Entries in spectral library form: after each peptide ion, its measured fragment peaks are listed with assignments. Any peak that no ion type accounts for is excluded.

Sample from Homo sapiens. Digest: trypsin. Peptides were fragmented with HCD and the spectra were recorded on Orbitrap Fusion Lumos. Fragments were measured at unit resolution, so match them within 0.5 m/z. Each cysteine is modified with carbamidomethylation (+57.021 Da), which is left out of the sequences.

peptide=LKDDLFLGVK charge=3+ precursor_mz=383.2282
120.12 / 100.0 <immonium F>
129.17 / 46.6 <y1-H2O>
147.15 / 50.3 <y1>
236.52 / 8.2 <b4^2+>
242.19 / 6.8 <b2>
246.13 / 11.6 <y2>
293.19 / 4.8 <b5^2+>
303.24 / 52.2 <y3>
357.19 / 7.1 <b3>
416.27 / 52.8 <y4>
417.21 / 13.5 <y4 M+1>
472.24 / 23.6 <b4>
473.13 / 7.0 <b4 M+1>
563.32 / 13.6 <y5>
564.31 / 4.0 <y5 M+1>
585.22 / 11.5 <b5>
586.22 / 4.0 <b5 M+1>
732.41 / 6.2 <b6>
ID confidence: 0.99

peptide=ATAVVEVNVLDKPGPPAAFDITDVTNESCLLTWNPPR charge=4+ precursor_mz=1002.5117
159.08 / 7.6 <immonium W>
175.12 / 11.2 <y1>
226.17 / 42.0 <b3-H2O>
244.15 / 15.9 <b3>
272.15 / 11.9 <y2>
315.20 / 26.5 <a4>
325.19 / 8.1 <b4-H2O>
343.19 / 32.0 <b4>
351.19 / 7.3 <y3-H2O>
352.20 / 7.8 <y3-NH3>
369.21 / 100.0 <y3>
370.23 / 24.1 <y3 M+1>
414.22 / 6.6 <a5>
424.22 / 6.8 <b5-H2O>
442.23 / 20.9 <b5>
443.22 / 7.3 <b5 M+1>
483.22 / 43.8 <y4>
484.19 / 11.9 <y4 M+1>
553.22 / 9.0 <b6-H2O>
571.29 / 17.6 <b6>
572.23 / 7.4 <b6 M+1>
669.30 / 31.2 <y5>
753.32 / 8.8 <y6-NH3>
770.36 / 56.2 <y6>
771.33 / 24.7 <y6 M+1>
784.39 / 9.7 <b8>
865.65 / 6.2 <b18^2+>
866.44 / 8.6 <b9-NH3 or y7-NH3>
883.47 / 50.0 <y7 or b9>
996.55 / 28.2 <y8 or b10>
1111.65 / 7.3 <b11>
1156.58 / 13.6 <y9>
1243.57 / 21.9 <y10>
1244.54 / 16.4 <y10 M+1>
1372.58 / 8.0 <y11>
1486.60 / 8.6 <y12>
1487.58 / 7.8 <y12 M+1>
1587.67 / 9.2 <y13>
1588.65 / 6.5 <y13 M+1>
ID confidence: 0.99

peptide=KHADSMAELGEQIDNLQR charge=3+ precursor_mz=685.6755
175.17 / 21.6 <y1>
303.24 / 15.4 <y2>
371.24 / 10.0 <b7^2+>
416.25 / 14.0 <y3>
530.26 / 40.3 <y4>
628.32 / 13.9 <y5-NH3>
640.30 / 10.7 <b12-H2O^2+>
645.34 / 100.0 <y5>
646.33 / 23.6 <y5 M+1>
670.28 / 16.9 <b6>
741.30 / 16.8 <b7>
742.22 / 9.3 <b7 M+1>
758.41 / 59.3 <y6>
759.40 / 21.4 <y6 M+1>
852.44 / 9.5 <b8-H2O>
869.40 / 19.1 <y7-NH3>
870.35 / 56.4 <b8>
871.42 / 22.5 <b8 M+1>
886.40 / 42.0 <y7>
887.38 / 15.1 <y7 M+1>
983.47 / 21.2 <b9>
1015.47 / 12.7 <y8>
1040.41 / 16.2 <b10>
1041.47 / 10.2 <b10 M+1>
1055.45 / 14.4 <y9-NH3>
1072.51 / 34.0 <y9>
1073.50 / 18.1 <y9 M+1>
1169.48 / 21.7 <b11>
1170.47 / 9.6 <b11 M+1>
1297.51 / 16.7 <b12>
ID confidence: 0.90

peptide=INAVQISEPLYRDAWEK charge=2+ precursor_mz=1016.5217
211.17 / 8.2 <b2-NH3>
228.07 / 53.6 <b2>
276.18 / 7.1 <y2>
299.16 / 100.0 <b3>
370.18 / 11.2 <a4>
398.20 / 17.2 <b4>
462.26 / 11.6 <y3>
509.23 / 8.6 <b5-NH3>
526.29 / 21.6 <b5>
639.39 / 7.6 <b6>
648.25 / 14.8 <y5>
786.39 / 10.7 <y6-H2O>
787.38 / 13.9 <y6-NH3>
1160.52 / 12.8 <y9-NH3>
1177.55 / 32.1 <y9>
1376.62 / 8.9 <y11-NH3>
1393.58 / 15.1 <y11>
ID confidence: 0.90

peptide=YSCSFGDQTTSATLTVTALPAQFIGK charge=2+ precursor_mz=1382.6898
204.09 / 24.0 <y2>
464.19 / 11.9 <y4>
592.12 / 18.3 <y5>
663.39 / 15.5 <y6>
760.36 / 100.0 <y7>
799.10 / 12.3 <b7-H2O>
873.31 / 11.7 <y8>
945.43 / 15.9 <b8>
1045.46 / 32.6 <y10>
1144.82 / 17.2 <y11>
1245.65 / 13.8 <y12>
1246.68 / 13.0 <y12 M+1>
1374.46 / 11.1 <parent-NH3^2+>
1406.49 / 10.5 <b13>
1617.71 / 14.9 <y16>
1618.80 / 11.4 <y16 M+1>
ID confidence: 0.90